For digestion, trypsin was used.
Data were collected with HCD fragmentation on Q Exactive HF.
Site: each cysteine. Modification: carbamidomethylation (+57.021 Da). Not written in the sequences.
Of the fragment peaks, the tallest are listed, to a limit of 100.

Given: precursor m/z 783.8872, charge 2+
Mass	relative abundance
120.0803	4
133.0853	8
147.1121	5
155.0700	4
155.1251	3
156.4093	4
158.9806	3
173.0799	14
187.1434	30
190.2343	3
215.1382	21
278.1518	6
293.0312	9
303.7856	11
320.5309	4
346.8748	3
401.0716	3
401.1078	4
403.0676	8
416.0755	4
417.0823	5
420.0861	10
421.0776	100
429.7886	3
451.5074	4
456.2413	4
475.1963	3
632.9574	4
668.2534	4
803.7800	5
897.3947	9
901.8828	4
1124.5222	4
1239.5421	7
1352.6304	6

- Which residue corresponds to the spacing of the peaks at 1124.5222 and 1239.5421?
  Spacing 115.0199 -> aspartate (D), residue mass 115.0269.

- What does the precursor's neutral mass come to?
  A neutral mass of 1565.760 Da follows from (m/z − 1.00728) × 2.

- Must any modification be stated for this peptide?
  None to report.

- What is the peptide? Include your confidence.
  TLLDNIDEFEVMK [confident]

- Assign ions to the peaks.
  187.14 (a2), 215.14 (b2), 897.39 (y7), 1239.54 (y10), 1352.63 (y11), 278.15 (y2), 147.11 (y1), 120.08 (imm F), 1124.52 (y9), 456.24 (int. LLDN)

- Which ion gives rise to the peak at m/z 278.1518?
  Peak at m/z 278.1518, assigned y2: the last 2 residues (MK), charge 1+.

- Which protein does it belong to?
  Uncharacterized protein LOC116293578 (LOC116293578, A0A6P8HWC7, Actinia tenebrosa), residues 274 to 286.

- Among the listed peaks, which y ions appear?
  y1, y2, y7, y9, y10 and y11.